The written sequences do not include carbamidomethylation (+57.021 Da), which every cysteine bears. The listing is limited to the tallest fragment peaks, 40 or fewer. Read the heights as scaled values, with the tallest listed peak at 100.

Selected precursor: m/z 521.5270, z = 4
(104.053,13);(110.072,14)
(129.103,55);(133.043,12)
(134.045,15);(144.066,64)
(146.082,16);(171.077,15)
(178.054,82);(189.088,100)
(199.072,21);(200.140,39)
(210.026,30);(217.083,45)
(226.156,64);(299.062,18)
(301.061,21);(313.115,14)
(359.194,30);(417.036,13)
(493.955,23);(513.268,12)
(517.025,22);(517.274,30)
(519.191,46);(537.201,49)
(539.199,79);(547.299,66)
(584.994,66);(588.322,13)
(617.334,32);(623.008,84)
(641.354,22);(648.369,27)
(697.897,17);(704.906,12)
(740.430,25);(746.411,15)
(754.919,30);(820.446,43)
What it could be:
1) DTNLCAIHAKRVTIMPKD, 0.90
Modified residues: only the fixed ones; Elemental formula: C88H151N27O27S2; Calculated mass: 2082.0714 Da; Mass error: +3.6 ppm; Intensity explained: 55%; Bonds covered: 8 of 17
Matched peaks:
* 189.088 = a2
* 623.008 = y16 3+
* 584.994 = y15 3+
* 547.299 = y14 3+
* 226.156 = int PK
* 217.083 = b2
* 820.446 = y14 2+
* 200.140 = int AK
* 359.194 = y3
* 517.274 = parent-NH3 4+
* 648.369 = y11 2+
* 740.430 = y13 2+
* 493.955 = y13 3+
* 517.025 = parent-H2O 4+
* 199.072 = b2-H2O
* 134.045 = y1
* 313.115 = b3-H2O
* 110.072 = Imm-H
* 104.053 = Imm-M
* 704.906 = y12 2+
* 133.043 = Imm-C(cam)

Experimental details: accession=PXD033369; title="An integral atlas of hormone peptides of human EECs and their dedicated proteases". Sample origin: Homo sapiens. Experimental condition: genotype: wild type. There was no protease digestion in this experiment. Run on Orbitrap Exploris 480.